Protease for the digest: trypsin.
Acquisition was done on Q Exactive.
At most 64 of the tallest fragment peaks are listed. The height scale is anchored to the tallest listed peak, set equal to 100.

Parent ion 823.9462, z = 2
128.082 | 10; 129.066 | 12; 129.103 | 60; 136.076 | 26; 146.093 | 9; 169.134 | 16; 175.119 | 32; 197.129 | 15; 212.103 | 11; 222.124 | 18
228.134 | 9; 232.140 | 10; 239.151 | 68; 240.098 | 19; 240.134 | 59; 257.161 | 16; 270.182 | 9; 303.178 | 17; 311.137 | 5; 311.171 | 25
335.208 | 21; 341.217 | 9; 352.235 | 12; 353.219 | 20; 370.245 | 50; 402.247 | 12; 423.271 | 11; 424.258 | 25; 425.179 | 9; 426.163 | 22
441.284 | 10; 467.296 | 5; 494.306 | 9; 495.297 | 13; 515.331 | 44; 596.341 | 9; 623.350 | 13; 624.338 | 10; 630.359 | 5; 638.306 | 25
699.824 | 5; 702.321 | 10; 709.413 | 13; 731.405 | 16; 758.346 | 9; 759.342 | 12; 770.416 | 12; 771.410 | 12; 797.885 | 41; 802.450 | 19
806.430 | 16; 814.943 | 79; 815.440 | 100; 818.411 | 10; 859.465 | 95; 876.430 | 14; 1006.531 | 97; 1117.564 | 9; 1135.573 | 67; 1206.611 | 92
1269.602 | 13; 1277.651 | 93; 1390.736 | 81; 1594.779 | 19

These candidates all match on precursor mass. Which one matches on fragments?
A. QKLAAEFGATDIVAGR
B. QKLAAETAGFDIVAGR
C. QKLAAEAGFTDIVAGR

Best fit: A
Matching b and y ions: 17 for A, 14 for B and 15 for C.

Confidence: secure
Marked peaks: 129.066 internal-GA, 175.119 y1, 228.134 internal-VAG, 232.140 y2, 239.151 b2-H2O, 240.134 b2-NH3, 257.161 b2, 303.178 y3, 341.217 internal-IVAG, 352.235 b3-H2O, 353.219 b3-NH3, 370.245 b3, 402.247 y4, 423.271 b4-H2O, 424.258 b4-NH3, 441.284 b4, 494.306 b5-H2O, 495.297 b5-NH3, 515.331 y5, 623.350 b6-H2O, 624.338 b6-NH3, 630.359 y6, 731.405 y7, 770.416 b7-H2O, 771.410 b7-NH3, 802.450 y8, 814.943 prec-H2O++, 815.440 prec-NH3++, 859.465 y9, 1006.531 y10, 1117.564 y11-H2O, 1135.573 y11, 1206.611 y12, 1277.651 y13, 1390.736 y14